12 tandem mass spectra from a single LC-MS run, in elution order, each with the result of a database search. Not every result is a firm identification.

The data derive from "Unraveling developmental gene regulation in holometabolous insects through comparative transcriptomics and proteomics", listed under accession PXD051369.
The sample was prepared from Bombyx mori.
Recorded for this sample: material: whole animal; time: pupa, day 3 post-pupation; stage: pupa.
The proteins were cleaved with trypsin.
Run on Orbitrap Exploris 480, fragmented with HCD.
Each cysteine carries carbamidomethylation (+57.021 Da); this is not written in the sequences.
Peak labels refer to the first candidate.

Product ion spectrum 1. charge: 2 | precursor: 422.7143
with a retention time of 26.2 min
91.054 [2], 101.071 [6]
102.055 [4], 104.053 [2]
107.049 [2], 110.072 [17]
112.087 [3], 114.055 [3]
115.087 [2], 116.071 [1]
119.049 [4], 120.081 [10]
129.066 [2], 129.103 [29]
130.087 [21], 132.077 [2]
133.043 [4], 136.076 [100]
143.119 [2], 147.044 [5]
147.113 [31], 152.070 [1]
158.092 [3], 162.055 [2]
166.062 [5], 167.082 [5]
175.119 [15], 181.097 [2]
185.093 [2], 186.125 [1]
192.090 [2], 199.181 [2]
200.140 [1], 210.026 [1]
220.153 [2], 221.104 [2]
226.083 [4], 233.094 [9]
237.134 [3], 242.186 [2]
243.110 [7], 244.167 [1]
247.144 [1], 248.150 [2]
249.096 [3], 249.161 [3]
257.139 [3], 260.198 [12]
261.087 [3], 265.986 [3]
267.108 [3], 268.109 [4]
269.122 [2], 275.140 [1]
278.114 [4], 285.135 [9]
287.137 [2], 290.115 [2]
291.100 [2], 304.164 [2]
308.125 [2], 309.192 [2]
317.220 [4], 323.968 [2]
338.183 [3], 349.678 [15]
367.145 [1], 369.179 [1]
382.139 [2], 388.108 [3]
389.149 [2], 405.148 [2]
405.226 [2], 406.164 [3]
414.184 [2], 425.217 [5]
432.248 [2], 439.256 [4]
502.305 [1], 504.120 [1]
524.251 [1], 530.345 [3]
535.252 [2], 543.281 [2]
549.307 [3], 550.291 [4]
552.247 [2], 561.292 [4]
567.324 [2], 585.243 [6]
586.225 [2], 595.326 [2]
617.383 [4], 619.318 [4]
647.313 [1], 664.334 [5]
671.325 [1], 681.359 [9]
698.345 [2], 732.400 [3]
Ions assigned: nothing assigned
Likeliest peptide: unidentified
Neutral mass: 843.414 Da

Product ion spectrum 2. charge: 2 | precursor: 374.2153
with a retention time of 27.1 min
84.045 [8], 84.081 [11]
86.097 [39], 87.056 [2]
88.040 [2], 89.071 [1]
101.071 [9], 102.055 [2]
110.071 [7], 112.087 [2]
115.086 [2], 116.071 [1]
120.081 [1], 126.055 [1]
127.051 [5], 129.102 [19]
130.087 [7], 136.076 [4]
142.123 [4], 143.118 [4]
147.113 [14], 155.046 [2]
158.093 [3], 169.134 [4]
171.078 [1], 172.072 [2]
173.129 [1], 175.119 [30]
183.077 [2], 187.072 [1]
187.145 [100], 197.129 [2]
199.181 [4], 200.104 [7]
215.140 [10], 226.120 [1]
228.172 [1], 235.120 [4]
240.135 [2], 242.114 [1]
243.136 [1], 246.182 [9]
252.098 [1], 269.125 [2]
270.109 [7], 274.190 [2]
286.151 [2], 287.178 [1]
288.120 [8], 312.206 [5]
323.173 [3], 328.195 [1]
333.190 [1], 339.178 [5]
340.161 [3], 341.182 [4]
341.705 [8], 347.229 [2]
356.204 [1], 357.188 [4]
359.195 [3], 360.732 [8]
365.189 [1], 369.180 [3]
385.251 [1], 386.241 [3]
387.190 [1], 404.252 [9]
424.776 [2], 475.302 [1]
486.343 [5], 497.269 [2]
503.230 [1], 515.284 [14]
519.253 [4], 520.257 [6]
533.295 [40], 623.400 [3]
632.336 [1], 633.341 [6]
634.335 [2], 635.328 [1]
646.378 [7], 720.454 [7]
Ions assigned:
147.113  y1
246.182  y2
347.229  y3
404.252  y4
533.295  y5
646.378  y6
215.140  b2
129.102  y1-H2O
130.087  y1-NH3
228.172  y2-H2O
386.241  y4-H2O
515.284  y5-H2O
197.129  b2-H2O
187.145  a2
187.072  internal EG
243.136  internal IE
270.109  internal EGT-H2O
288.120  internal EGT
387.190  internal EGTV
84.045  imm(E-H2O)
84.081  imm(K-NH3)
86.097  imm(L/I)
102.055  imm(E)
Likeliest peptide: TIEGTVK (confident)
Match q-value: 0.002 | Neutral mass: 746.416 Da | Residues the ladder does not order: none

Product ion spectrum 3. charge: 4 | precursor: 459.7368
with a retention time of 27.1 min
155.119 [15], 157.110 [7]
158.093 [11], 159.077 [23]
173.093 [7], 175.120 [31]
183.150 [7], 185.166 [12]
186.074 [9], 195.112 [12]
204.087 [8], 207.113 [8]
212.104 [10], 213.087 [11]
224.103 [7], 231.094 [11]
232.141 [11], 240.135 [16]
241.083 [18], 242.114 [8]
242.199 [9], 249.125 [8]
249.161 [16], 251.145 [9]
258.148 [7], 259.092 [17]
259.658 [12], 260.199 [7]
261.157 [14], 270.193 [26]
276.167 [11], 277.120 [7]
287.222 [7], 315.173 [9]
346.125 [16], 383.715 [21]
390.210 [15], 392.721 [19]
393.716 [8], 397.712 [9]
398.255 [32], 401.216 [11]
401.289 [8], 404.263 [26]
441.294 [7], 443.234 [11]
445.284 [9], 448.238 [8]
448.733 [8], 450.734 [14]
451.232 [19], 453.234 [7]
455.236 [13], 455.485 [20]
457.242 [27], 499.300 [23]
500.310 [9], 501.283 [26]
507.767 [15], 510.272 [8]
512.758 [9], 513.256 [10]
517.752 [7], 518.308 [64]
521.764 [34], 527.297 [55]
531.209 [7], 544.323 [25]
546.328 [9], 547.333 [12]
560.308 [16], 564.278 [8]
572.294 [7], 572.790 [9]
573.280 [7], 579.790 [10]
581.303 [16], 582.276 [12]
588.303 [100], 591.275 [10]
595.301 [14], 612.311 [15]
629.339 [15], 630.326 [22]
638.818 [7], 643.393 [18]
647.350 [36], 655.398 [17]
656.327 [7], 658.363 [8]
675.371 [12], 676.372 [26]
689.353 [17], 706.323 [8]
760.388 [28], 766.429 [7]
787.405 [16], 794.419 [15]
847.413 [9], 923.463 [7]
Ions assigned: nothing assigned
Likeliest peptide: none found
Neutral mass: 1834.918 Da

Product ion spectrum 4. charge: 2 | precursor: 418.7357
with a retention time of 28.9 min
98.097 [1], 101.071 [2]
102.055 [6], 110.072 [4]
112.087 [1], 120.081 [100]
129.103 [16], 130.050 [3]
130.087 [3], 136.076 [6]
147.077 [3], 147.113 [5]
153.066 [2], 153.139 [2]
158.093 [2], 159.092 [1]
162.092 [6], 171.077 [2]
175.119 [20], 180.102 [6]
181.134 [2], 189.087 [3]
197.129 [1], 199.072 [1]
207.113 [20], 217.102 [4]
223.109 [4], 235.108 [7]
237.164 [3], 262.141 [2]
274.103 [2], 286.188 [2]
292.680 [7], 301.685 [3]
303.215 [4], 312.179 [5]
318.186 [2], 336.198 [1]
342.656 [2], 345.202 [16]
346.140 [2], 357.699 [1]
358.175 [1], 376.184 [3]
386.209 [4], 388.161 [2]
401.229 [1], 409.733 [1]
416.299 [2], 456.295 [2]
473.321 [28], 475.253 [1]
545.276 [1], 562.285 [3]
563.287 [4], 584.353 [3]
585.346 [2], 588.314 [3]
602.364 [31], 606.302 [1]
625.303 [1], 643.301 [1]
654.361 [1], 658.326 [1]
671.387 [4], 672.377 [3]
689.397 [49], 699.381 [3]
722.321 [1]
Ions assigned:
175.119  y1
303.215  y2
416.299  y3
473.321  y4
237.164  y4 2+
602.364  y5
301.685  y5 2+
689.397  y6
345.202  y6 2+
235.108  b2
158.093  y1-NH3
286.188  y2-NH3
456.295  y4-NH3
584.353  y5-H2O
292.680  y5-H2O 2+
671.387  y6-H2O
336.198  y6-H2O 2+
346.140  b3-H2O
207.113  a2
409.733  prec-H2O 2+
274.103  internal SEG
102.055  imm(E)
112.087  imm(R-NH3)
120.081  imm(F)
Likeliest peptide: FSEGLKR (probable)
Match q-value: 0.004 | Neutral mass: 835.457 Da | Residues the ladder does not order: none

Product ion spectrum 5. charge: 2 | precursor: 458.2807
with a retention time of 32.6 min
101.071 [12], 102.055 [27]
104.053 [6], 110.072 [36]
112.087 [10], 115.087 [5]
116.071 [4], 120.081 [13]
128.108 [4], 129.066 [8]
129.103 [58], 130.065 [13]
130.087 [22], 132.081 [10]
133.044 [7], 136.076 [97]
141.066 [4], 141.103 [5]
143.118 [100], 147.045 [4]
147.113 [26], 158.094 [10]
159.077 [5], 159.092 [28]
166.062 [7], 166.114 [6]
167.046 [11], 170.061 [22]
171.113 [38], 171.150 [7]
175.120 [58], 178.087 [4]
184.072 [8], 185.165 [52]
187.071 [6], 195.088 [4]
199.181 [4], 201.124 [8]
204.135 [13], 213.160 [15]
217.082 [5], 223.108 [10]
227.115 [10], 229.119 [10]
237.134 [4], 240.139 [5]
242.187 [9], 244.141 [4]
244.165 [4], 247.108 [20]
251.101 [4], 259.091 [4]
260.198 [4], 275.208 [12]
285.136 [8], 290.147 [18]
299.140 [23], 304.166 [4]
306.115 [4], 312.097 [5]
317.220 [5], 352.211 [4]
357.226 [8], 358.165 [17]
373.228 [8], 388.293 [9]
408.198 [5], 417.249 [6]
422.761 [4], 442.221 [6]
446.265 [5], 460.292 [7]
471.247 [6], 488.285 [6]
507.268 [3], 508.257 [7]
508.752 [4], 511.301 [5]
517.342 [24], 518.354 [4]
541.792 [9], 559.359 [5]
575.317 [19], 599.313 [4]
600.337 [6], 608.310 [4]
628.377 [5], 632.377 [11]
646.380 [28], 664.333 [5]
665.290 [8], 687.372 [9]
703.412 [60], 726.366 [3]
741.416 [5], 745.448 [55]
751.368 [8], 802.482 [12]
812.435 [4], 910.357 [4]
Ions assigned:
147.113  y1
275.208  y2
388.293  y3
646.380  y5
745.448  y6
373.228  y6 2+
422.761  y7 2+
171.113  b2
129.103  y1-H2O
130.087  y1-NH3
143.118  a2
242.187  a3
471.247  internal VEEL
102.055  imm(E)
Likeliest peptide: AVVEELKK (confident)
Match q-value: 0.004 | Protein match: Cytochrome b5-related protein (101740224, A0A8R2AGF3) | Neutral mass: 914.547 Da | Residues the ladder does not order: none

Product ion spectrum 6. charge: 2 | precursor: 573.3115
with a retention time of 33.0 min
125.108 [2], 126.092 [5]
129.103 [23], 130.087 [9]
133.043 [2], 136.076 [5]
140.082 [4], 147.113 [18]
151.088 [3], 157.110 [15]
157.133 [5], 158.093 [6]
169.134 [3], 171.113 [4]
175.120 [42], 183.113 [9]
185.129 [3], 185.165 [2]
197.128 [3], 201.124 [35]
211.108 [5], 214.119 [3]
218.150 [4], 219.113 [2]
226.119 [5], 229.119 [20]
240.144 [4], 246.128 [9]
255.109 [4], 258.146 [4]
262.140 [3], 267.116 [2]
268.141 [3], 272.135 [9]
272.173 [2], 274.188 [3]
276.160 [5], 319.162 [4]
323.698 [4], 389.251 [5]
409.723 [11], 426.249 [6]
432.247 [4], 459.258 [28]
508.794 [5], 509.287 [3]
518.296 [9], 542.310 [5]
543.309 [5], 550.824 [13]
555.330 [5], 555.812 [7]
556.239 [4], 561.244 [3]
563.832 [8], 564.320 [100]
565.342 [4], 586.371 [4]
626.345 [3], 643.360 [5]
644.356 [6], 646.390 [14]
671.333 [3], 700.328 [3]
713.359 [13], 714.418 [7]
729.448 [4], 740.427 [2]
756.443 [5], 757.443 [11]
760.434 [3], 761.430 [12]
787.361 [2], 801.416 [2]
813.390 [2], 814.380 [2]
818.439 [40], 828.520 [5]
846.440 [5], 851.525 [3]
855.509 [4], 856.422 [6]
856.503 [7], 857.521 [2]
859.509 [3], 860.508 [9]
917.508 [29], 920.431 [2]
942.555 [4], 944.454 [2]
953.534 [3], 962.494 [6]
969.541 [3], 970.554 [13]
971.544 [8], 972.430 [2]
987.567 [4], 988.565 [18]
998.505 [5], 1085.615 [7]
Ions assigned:
175.120  y1
389.251  y3
518.296  y4
646.390  y5
323.698  y5 2+
818.439  y7
409.723  y7 2+
917.508  y8
459.258  y8 2+
508.794  y9 2+
229.119  b2
157.110  y1-H2O
158.093  y1-NH3
801.416  y7-NH3
211.108  b2-H2O
201.124  a2
Likeliest peptide: EVVGDKEITR (confident)
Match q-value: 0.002 | Protein match: KETTIN (Bmkettin, Q8T103) | Neutral mass: 1144.608 Da | Residues the ladder does not order: G4-D5, I8-T9
Likely also present: RQVGTTLVNR (2+, m/z 572.33): b5 542.310, b7 756.443, y7 760.434, b8 855.509, y9 987.567

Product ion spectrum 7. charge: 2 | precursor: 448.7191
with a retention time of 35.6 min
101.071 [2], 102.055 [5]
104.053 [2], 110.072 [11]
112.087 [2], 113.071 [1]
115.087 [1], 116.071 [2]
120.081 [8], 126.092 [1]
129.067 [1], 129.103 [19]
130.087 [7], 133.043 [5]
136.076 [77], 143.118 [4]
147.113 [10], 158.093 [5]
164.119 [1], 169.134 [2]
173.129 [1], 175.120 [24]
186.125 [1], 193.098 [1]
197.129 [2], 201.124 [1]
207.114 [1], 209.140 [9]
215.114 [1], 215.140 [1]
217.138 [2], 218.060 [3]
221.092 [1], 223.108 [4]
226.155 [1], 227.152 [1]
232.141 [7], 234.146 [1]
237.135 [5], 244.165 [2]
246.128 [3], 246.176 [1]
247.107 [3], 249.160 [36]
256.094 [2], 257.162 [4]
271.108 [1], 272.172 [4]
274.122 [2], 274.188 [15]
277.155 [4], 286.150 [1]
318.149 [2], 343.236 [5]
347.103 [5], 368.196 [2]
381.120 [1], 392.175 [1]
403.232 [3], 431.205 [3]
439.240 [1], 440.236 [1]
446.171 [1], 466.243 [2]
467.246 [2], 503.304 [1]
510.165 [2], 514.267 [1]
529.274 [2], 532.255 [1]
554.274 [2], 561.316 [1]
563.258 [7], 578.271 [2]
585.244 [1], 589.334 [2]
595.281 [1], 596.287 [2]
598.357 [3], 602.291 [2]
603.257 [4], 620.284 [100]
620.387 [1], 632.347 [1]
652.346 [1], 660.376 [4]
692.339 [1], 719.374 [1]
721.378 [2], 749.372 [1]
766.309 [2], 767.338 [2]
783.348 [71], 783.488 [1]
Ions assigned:
175.120  y1
274.188  y2
403.232  y3
563.258  y4
620.284  y5
783.348  y6
392.175  y6 2+
277.155  b2
158.093  y1-NH3
257.162  y2-NH3
603.257  y5-NH3
249.160  a2
193.098  internal YG-CO
218.060  internal GC
221.092  internal YG
347.103  internal GCE
446.171  internal GCEV
510.165  internal YGCE
102.055  imm(E)
112.087  imm(R-NH3)
133.043  imm(C(cam))
136.076  imm(Y)
Likeliest peptide: IYGCEVR (probable)
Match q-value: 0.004 | Protein match: Saccharopine dehydrogenase (NAD(+), L-glutamate-forming) (A0A8R1WK16) | Neutral mass: 895.424 Da | Residues the ladder does not order: none

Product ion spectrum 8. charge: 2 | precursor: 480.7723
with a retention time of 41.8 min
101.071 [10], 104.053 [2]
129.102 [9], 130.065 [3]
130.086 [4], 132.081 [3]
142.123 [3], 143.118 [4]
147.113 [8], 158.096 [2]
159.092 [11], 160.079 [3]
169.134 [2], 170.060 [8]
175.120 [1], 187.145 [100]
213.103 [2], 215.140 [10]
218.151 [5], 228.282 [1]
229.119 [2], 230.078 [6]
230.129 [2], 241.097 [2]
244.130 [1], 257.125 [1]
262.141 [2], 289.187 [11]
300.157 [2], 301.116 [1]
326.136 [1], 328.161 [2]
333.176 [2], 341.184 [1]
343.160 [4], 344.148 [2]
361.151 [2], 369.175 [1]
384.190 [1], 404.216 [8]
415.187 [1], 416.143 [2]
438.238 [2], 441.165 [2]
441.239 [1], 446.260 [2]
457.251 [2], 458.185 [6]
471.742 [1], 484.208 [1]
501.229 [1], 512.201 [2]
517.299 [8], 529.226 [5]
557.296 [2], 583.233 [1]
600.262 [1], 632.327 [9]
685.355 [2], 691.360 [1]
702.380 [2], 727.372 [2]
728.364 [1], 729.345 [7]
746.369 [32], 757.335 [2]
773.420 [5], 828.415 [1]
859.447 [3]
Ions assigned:
147.113  y1
218.151  y2
333.176  y3
404.216  y4
517.299  y5
632.327  y6
129.102  y1-H2O
130.086  y1-NH3
Likeliest peptide: VTKDLADAK (probable)
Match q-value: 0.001 | Protein match: Coiled-coil domain-containing protein 40 (A0A8R2R5F9) | Neutral mass: 959.530 Da | Residues the ladder does not order: V1-K3

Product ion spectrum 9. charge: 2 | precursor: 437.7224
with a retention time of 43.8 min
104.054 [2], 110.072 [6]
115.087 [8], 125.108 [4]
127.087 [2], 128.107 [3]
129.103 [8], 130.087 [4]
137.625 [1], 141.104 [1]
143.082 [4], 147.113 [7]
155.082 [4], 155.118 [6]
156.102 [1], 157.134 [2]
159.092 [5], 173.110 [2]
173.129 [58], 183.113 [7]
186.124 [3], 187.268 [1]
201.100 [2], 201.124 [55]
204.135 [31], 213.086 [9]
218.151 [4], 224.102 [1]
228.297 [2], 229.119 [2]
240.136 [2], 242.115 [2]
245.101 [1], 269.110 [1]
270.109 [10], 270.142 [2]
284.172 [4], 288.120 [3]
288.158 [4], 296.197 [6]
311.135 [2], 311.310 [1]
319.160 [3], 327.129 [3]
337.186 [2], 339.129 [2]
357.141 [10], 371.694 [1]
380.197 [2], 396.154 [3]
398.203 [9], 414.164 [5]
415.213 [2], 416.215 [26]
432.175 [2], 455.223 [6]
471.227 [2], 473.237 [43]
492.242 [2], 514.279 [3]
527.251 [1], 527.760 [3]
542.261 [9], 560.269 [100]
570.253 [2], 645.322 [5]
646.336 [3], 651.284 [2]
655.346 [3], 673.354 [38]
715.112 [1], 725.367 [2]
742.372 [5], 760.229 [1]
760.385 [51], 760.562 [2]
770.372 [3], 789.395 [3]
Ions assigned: nothing assigned
Likeliest peptide: no reliable match
Neutral mass: 873.430 Da
A peptide near this m/z would explain some peaks: LSISGPDGK (2+, m/z 437.24): y1 147.113, b2 201.124, y2 204.135, y3 319.160, y4 416.215, y5 473.237, y6 560.269, y7 673.354, y8 760.385

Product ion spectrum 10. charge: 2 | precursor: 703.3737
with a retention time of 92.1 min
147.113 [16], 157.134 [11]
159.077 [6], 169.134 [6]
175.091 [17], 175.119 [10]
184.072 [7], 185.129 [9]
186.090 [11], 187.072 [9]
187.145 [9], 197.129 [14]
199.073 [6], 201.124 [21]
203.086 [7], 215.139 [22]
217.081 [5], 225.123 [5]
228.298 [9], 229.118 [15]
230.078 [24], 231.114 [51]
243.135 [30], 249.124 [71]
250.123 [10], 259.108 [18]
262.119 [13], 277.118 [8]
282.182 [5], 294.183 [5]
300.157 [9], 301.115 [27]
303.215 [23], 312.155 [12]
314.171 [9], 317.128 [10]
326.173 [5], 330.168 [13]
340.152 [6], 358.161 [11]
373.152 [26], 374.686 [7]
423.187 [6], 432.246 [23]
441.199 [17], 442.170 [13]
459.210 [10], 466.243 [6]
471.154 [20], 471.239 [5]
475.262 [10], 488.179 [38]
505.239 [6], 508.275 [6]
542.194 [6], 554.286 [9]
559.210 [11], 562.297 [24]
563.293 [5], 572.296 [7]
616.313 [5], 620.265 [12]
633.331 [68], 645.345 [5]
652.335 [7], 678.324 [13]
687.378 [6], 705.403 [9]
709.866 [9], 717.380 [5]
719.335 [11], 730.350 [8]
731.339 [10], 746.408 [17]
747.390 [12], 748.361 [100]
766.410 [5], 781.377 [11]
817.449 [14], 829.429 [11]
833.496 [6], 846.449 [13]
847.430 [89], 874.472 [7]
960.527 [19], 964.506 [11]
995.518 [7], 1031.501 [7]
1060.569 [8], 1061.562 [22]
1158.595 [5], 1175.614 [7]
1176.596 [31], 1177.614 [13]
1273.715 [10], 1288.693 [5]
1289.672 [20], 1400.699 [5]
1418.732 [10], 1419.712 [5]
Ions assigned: nothing assigned
Likeliest peptide: no reliable match
Neutral mass: 1404.733 Da
A peptide near this m/z would explain some peaks: MANFNEKPVIFALSNPTSK (3+, m/z 703.37): y1 147.113, b2 203.086, b3 317.128, y4 432.246, y7 746.408, y9 964.506, b9 1031.501, y12 1273.715

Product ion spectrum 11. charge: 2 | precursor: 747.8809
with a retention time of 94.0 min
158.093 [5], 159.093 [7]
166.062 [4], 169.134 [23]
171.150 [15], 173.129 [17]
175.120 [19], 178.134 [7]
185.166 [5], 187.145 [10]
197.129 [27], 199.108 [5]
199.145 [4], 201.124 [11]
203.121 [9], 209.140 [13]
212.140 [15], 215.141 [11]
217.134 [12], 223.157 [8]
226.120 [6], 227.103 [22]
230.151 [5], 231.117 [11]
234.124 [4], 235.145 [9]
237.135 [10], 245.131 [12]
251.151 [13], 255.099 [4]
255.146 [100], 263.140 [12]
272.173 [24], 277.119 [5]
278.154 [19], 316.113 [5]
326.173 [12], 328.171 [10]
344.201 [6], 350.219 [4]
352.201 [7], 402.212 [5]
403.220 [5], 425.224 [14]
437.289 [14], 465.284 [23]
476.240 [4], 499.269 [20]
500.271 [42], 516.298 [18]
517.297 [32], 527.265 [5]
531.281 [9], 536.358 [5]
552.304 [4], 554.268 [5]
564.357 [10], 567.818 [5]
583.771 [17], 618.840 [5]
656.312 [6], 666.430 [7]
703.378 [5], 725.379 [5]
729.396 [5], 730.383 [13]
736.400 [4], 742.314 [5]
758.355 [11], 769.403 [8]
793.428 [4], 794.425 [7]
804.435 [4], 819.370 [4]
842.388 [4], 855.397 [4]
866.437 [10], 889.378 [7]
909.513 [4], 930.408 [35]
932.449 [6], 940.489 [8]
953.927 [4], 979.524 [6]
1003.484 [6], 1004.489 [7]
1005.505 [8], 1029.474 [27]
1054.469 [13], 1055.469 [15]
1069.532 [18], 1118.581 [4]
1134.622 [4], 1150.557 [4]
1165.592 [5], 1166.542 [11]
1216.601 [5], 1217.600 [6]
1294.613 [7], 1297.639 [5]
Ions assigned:
278.154  y2
425.224  y3
554.268  y4
758.355  y6
930.408  y8
1029.474  y9
1166.542  y10
583.771  y10 2+
215.141  b2
465.284  b4
564.357  b5
736.400  b7
793.428  b8
940.489  b9
1069.532  b10
1216.601  b11
197.129  b2-H2O
187.145  a2
437.289  a4
536.358  a5
350.219  internal LHV
352.201  internal TLH
794.425  b8 iso1
1217.600  b11 iso1
Likeliest peptide: LTLHVGDGFEFMK via the M+1 peak (probable)
Neutral mass: 1493.747 Da (M+1 peak) | Residues the ladder does not order: L1-T2, G6-D7, M12-K13

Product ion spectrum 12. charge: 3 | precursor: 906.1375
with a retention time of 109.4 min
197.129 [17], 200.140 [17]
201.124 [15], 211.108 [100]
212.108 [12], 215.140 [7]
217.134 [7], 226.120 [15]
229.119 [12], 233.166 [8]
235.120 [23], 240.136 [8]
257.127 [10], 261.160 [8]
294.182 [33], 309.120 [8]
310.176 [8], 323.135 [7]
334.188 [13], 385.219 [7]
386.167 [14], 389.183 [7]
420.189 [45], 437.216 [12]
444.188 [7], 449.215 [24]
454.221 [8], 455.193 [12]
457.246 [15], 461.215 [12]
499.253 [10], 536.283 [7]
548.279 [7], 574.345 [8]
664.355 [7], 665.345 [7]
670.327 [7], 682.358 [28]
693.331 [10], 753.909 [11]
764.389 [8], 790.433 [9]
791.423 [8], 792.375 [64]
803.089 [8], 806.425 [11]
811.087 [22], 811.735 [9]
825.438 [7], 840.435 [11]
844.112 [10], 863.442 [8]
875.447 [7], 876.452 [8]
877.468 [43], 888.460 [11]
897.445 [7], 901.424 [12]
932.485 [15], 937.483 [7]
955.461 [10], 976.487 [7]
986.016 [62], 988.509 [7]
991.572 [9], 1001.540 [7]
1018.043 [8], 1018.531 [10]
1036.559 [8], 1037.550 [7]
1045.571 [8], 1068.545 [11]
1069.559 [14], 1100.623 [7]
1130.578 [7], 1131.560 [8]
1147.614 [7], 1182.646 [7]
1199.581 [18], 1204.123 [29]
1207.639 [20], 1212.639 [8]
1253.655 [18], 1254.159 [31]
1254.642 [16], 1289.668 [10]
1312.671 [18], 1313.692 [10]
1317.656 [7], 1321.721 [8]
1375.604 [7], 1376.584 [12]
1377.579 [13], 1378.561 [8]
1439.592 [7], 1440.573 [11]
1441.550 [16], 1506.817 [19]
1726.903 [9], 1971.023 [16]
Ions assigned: nothing assigned
Likeliest peptide: none found
Neutral mass: 2715.391 Da